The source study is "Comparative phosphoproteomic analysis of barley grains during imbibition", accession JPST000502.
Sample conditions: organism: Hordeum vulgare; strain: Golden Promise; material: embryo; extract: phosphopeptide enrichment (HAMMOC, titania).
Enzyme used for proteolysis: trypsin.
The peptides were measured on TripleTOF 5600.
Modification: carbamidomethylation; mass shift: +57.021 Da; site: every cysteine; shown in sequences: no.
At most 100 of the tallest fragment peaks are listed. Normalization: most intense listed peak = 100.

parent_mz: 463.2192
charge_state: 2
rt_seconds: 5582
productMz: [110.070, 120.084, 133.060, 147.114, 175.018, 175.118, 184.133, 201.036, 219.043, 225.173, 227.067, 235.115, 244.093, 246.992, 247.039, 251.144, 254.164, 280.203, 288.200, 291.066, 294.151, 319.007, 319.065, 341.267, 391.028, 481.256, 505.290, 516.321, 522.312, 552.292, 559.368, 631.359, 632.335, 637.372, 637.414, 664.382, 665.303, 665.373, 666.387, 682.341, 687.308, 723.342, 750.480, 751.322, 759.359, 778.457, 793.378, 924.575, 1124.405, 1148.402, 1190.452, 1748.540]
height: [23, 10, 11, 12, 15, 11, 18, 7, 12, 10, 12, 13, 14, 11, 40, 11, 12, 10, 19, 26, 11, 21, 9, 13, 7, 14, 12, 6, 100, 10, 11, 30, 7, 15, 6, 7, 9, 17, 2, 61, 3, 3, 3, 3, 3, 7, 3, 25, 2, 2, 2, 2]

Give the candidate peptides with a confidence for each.
DQCPHLR
Posterior probability: 90%

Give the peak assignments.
[(522.312, "y4"), (682.341, "y5"), (110.070, "immonium H"), (288.200, "y2"), (244.093, "b2"), (505.290, "y4-NH3"), (227.067, "b2-NH3"), (175.118, "y1"), (751.322, "b6"), (793.378, "y6-NH3")]

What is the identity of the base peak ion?
m/z 522.312 is y4: the last 4 residues (PHLR), charge 1+.

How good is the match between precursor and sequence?
The theoretical m/z is 463.2191, which gives an error of +0.3 ppm.

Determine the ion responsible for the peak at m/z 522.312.
The peak at m/z 522.312 is the ion y4, which here means the last 4 residues (PHLR), charge 1+.